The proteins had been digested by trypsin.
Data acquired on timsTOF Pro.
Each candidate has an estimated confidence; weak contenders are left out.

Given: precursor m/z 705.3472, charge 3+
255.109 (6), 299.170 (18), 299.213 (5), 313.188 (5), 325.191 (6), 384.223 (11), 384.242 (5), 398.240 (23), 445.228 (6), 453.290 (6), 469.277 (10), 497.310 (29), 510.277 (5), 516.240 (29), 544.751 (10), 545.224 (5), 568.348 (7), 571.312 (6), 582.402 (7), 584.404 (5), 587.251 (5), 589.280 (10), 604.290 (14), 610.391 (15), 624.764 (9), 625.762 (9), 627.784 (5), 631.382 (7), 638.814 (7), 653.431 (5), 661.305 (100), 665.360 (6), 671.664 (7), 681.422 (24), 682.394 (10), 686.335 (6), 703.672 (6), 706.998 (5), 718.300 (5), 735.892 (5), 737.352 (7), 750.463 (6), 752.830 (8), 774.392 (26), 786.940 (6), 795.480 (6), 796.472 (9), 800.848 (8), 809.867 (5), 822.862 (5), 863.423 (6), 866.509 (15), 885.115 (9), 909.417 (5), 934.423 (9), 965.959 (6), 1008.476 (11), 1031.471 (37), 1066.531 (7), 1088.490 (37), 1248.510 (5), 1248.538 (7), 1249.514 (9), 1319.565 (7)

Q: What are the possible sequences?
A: GIGGIVLANAC[Carbamidomethyl]GPC[Carbamidomethyl]IGQWDR - 99%

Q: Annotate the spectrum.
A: 299.170 is int. LAN, 398.240 is b_5, 497.310 is b_6, 516.240 is y_8²⁺, 544.751 is y_9²⁺, 582.402 is a_7, 587.251 is y_4-NH3, 604.290 is y_4, 610.391 is b_7, 624.764 is y_10²⁺, 653.431 is a_8, 661.305 is y_5, 681.422 is b_8, 752.830 is y_13²⁺, 774.392 is y_6, 795.480 is b_9, 800.848 is y_14-NH3²⁺, 866.509 is b_10, 934.423 is y_7, 1031.471 is y_8, 1066.531 is b_12-NH3, 1088.490 is y_9, 1248.538 is y_10, 1319.565 is y_11

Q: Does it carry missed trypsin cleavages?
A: There are none.

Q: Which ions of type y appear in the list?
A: y4, y5, y6, y7, y8, y9, y10, y11 and y13.

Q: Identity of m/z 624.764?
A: The peak at m/z 624.764 is the ion y_10²⁺, which here means the last 10 residues (CGPCIGQWDR), charge 2+.

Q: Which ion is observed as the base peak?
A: m/z 661.305, ion y_5, the last 5 residues (GQWDR), charge 1+.